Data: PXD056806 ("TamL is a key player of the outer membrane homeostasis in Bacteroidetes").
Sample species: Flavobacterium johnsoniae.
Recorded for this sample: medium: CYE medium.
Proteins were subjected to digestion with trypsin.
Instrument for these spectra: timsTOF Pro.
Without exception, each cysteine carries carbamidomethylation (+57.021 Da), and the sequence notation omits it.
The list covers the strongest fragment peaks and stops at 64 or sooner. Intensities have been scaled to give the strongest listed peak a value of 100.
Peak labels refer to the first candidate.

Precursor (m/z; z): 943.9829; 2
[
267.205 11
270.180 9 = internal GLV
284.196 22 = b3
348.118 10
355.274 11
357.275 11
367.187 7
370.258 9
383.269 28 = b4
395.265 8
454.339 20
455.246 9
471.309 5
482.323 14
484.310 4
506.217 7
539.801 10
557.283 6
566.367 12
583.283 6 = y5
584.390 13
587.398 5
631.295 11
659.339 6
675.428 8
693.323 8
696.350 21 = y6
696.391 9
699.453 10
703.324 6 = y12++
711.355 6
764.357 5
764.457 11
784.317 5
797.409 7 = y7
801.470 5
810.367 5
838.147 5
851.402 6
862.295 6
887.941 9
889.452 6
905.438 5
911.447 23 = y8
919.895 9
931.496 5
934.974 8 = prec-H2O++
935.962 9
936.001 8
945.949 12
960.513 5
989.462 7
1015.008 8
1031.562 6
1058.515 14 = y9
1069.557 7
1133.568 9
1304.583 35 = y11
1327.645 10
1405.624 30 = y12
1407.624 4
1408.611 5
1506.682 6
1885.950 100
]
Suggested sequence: LGLVVTDMFNTLESGYK
Confidence: firm
Formula: C85H135N19O27S
Calculated monoisotopic mass: 1885.9496 Da
Precursor mass error: +0.9 ppm
Backbone bonds with an ion: 9 of 16
Source protein: Outer membrane receptor proteins, mostly Fe transport (SAMN05444388_102258, A0A1M5IUG1)
Position in protein: 744-760
Taxon: Flavobacterium johnsoniae
Precursor neutral mass: 1885.951 Da
Order taken from the database: L1-L3, D7-M8, E13-K17